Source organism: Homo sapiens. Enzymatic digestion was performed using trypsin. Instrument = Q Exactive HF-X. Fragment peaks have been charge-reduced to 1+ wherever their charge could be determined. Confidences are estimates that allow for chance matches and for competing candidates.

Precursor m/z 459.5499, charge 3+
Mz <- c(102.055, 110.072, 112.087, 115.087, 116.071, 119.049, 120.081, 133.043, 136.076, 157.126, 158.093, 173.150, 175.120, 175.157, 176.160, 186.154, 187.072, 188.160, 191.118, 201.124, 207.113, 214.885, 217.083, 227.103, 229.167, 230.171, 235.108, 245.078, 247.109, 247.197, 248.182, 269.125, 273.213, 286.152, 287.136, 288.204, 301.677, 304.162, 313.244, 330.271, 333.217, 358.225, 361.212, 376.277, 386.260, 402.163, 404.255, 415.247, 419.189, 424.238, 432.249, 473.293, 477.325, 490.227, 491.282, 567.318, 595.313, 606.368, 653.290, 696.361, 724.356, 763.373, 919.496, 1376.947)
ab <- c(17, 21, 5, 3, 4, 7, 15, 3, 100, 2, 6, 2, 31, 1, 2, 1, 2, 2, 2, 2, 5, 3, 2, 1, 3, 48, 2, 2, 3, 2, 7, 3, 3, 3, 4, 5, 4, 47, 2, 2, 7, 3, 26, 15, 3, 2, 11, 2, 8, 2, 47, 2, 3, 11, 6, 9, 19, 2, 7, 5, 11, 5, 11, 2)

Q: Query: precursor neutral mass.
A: Taking the proton mass 1.00728 off the m/z and then multiplying by 3 gives 1375.628 Da.

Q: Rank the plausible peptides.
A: {"(tmt)-MAYEYADER": "firm, 99%"}

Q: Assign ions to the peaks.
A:
imm. E: 102.06
imm. R-NH3: 112.09
imm. Y: 136.08
y1-NH3: 158.09
y1: 175.12
int. AD: 187.07
int. AY-CO: 207.11
int. DE-CO: 217.08
intact tag: 230.17
int. AY: 235.11
int. DE: 245.08
y2-H2O: 286.15
y2-NH3: 287.14
y2: 304.16
a1: 333.22
b1: 361.21
y3-NH3: 402.16
a2: 404.26
y3: 419.19
b2: 432.25
y4: 490.23
a3: 567.32
b3: 595.31
y5: 653.29
a4: 696.36
b4: 724.36

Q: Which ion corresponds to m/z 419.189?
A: The ion y3 accounts for m/z 419.189: the last 3 residues (DER), charge 1+.

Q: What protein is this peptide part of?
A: Small ribosomal subunit protein uS14m (MRPS14, O60783), residues 43 to 51.

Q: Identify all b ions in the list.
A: b1, b2, b3 and b4.